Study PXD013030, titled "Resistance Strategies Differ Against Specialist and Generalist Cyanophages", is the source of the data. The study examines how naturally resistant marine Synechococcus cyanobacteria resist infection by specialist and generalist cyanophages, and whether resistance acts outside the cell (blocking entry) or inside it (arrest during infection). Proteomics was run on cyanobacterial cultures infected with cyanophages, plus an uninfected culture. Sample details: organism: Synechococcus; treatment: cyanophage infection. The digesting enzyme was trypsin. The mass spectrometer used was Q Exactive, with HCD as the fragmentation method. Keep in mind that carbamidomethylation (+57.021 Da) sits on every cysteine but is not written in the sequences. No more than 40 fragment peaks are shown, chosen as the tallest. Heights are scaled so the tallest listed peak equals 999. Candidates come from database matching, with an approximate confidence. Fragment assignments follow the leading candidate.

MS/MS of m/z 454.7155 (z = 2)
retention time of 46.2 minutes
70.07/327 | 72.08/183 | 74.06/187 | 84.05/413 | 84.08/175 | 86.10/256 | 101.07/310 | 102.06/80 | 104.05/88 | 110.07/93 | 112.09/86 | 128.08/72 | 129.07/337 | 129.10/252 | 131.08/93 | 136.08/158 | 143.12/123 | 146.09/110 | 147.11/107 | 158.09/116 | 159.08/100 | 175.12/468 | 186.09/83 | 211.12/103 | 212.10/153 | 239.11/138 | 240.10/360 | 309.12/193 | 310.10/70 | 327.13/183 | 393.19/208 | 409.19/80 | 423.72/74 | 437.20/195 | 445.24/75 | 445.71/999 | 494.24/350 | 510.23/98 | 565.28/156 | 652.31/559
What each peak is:
parent-H2O^2+ 445.71
y6 652.31
y1 175.12
imm(Q-NH3) 84.05
b2-NH3 240.10
y4 494.24
a1 101.07
y3 393.19
imm(T) 74.06
b3-NH3 327.13
y5 565.28
b2-H2O 239.11
y1-NH3 158.09
internal SA 159.08
internal SA-CO 131.08
imm(M) 104.05
imm(R-NH3) 112.09
Likeliest peptide: QQSATSMR (confidence 0.99)
Mods: none; Elemental formula: C34H61N13O14S; Share of listed intensity explained: 59%; Bond coverage: 5 of 7; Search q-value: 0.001; Neutral mass: 907.416 Da; Stretches of unproven order: S6-M7